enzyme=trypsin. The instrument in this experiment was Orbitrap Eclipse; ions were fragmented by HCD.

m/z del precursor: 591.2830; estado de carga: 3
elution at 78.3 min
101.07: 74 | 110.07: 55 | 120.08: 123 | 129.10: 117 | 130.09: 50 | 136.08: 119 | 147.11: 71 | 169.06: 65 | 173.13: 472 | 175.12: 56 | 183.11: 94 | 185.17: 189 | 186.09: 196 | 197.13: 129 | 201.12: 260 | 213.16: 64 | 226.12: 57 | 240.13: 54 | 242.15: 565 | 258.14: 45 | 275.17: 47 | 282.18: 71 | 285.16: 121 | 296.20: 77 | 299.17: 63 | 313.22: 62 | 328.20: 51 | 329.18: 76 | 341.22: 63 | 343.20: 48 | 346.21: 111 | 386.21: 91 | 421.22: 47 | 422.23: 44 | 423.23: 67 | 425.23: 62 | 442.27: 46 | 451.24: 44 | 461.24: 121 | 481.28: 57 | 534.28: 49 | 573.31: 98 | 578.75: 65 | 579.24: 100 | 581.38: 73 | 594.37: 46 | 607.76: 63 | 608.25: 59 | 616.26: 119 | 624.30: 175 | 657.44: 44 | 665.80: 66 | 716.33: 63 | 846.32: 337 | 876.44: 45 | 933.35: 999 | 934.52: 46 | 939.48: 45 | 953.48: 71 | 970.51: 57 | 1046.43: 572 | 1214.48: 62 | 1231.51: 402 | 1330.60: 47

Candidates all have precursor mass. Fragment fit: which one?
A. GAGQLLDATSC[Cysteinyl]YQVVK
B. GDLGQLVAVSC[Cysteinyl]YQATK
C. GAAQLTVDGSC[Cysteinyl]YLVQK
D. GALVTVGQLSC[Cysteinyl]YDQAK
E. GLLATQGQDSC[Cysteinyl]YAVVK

Answer: D (GALVTVGQLSC[Cysteinyl]YDQAK). How many b and y ions match? 3 for A, 1 for B, 2 for C, 15 for D and 2 for E.

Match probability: 90%
Peak annotations: 933.35 = y7, 1046.43 = y8, 242.15 = b3, 1231.51 = y10, 846.32 = y6, 201.12 = y2-NH3, 186.09 = internal GQ, 185.17 = internal LV-CO, 624.30 = y5, 461.24 = y4, 285.16 = internal VGQ, 136.08 = imm(Y), 616.26 = y10++, 129.10 = y1-H2O, 346.21 = y3, 579.24 = y9-NH3++, 386.21 = internal TVGQ, 329.18 = y3-NH3, 101.07 = a2, 147.11 = y1, 665.80 = y11++, 578.75 = y9-H2O++, 213.16 = internal LV, 716.33 = y12++, 341.22 = b4, 607.76 = y10-NH3++, 299.17 = internal GQL, 1214.48 = y10-NH3, 313.22 = a4, 328.20 = y3-H2O, 130.09 = y1-NH3, 1330.60 = y11, 442.27 = b5